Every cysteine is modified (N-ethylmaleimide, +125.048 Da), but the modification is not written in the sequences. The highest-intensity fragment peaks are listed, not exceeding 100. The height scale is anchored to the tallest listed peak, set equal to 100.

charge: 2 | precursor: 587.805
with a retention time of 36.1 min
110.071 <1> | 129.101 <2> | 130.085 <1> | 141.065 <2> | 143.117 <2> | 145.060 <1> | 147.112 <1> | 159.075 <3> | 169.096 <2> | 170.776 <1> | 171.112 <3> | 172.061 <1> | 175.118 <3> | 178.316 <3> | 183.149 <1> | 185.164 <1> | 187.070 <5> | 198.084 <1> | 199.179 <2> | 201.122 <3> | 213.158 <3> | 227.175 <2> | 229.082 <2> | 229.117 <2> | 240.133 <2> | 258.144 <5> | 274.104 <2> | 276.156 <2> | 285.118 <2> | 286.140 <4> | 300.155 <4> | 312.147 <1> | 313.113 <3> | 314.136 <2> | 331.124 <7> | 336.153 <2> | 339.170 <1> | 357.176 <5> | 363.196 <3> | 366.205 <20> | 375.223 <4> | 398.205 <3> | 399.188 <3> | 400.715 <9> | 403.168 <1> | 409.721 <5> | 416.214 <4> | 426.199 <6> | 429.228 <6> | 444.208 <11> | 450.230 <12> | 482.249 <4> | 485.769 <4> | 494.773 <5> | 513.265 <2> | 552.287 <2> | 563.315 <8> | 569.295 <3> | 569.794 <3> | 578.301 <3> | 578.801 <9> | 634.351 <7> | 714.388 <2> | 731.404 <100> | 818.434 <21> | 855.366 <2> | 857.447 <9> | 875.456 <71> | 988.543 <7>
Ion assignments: 175.12 (y1), 363.20 (y3), 450.23 (y4), 563.32 (y5), 634.35 (y6), 731.40 (y7), 366.21 (y7 2+), 818.43 (y8), 409.72 (y8 2+), 875.46 (y9), 988.54 (y10), 494.77 (y10 2+), 552.29 (y11 2+), 187.07 (b2), 300.16 (b3), 357.18 (b4), 444.21 (b5), 400.72 (y8-H2O 2+), 857.45 (y9-H2O), 429.23 (y9-H2O 2+), 485.77 (y10-H2O 2+), 339.17 (b4-H2O), 426.20 (b5-H2O), 159.08 (a2), 416.21 (a5), 578.80 (precursor-H2O 2+), 143.12 (int(IG-CO)), 145.06 (int(GS)), 169.10 (int(PA)), 171.11 (int(IG)), 201.12 (int(LS)), 229.12 (int(DI)), 240.13 (int(IGS-H2O)), 258.14 (int(IGS)), 286.14 (int(DIG))
Top candidate: ADIGSPALSSTR (99%)
Formula: C48H83N15O19
Monoisotopic mass: 1173.5990 Da
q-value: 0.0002
From protein: Proteophosphoglycan ppg4 (FGENESH: predicted gene_1.680, A0A0K3C593)
Order not fixed by the main ion series: S10-T11

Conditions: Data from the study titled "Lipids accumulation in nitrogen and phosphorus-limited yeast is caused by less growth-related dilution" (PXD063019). Species in the dataset: Yarrowia lipolytica and Rhodotorula toruloides. Experimental condition: strain: IFO0880; material: cells; method: label-free data-dependent acquisition, Orbitrap Fusion Lumos. The enzyme used for digestion was trypsin. Note that fragmentation was by HCD.